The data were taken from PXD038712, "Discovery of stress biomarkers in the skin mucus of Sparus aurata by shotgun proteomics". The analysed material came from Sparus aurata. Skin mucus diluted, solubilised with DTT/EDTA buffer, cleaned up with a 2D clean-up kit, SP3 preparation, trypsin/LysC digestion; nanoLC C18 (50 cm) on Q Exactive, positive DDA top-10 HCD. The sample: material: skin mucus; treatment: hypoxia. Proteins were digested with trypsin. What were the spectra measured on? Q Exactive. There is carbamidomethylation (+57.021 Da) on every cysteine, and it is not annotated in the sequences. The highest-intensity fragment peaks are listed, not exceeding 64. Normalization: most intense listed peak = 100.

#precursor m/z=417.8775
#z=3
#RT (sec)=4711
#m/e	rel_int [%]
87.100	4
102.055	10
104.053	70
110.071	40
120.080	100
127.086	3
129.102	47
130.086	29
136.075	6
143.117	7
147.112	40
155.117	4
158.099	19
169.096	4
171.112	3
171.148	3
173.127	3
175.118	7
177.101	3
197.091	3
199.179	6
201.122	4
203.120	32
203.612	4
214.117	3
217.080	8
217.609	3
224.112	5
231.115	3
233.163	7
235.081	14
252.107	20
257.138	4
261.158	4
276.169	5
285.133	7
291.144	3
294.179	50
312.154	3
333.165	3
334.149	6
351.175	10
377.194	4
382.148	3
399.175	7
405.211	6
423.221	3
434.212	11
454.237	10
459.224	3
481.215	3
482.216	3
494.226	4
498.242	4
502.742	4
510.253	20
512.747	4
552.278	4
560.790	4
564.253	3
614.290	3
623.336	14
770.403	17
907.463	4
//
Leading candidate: MVNHFISEFK
Estimated confidence: 99%
Other contenders: none
Modified residues: none | Monoisotopic mass: 1250.6118 Da | Explained intensity: 81% | Backbone bonds with an ion: 9 of 9 | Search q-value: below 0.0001 | Source protein: Heat shock protein family A (Hsp70) member 8b (HSPA8, A0A671X7J1) | Protein's organism: Sparus aurata | Measured neutral mass: 1250.611 Da | Order not fixed by the main ion series: none
Identified fragments: 102.06 -> immonium E, 104.05 -> immonium M, 110.07 -> immonium H, 120.08 -> immonium F, 129.10 -> y1-H2O, 130.09 -> y1-NH3, 147.11 -> y1, 173.13 -> int. IS-CO, 201.12 -> int. IS, 203.12 -> a2, 214.12 -> int. VN, 217.08 -> int. SE, 224.11 -> int. NH-CO, 231.12 -> b2, 233.16 -> int. FI-CO, 252.11 -> int. NH, 257.14 -> int. HF-CO, 261.16 -> int. FI, 276.17 -> y2-H2O, 285.13 -> int. HF, 294.18 -> y2, 351.18 -> int. VNH, 377.19 -> y6-NH3(2+), 399.18 -> int. NHF, 405.21 -> y3-H2O, 423.22 -> y3, 454.24 -> y7(2+), 482.22 -> b4, 498.24 -> int. VNHF, 502.74 -> y8-NH3(2+), 510.25 -> y4, 552.28 -> y9-NH3(2+), 560.79 -> y9(2+), 623.34 -> y5, 770.40 -> y6, 907.46 -> y7